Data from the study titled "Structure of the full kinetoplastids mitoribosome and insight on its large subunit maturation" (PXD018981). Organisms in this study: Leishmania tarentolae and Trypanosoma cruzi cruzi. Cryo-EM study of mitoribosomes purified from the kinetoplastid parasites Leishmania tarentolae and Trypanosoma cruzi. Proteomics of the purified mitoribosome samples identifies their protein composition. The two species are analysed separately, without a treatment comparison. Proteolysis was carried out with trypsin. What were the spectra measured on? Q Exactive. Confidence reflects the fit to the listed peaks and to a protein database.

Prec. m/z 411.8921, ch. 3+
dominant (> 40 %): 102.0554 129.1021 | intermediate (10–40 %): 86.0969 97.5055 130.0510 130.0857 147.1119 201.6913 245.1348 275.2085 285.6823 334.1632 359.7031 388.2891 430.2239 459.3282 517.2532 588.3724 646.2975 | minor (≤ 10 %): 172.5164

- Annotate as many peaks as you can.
  147.11 [y1 +K] | 275.21 [y2 +K] | 388.29 [y3 +L] | 459.33 [y4 +A] | 588.37 [y5 +E] | 430.22 [b3 +LRC[Carbamidomethyl]] | 517.25 [b4 +S] | 646.30 [b5 +E] | 129.10 [y1-18] | 130.09 [y1-17] | 285.68 [y5-18(2+)] | 86.10 [imm L/I] | 102.06 [imm E]

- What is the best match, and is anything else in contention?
  LRC[Carbamidomethyl]SEEALKK (prob. 0.99)

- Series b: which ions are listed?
  b3, b4 and b5.

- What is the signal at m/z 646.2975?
  Ion b5 is the peak at m/z 646.2975: the first 5 residues (LRCSE), charge 1+.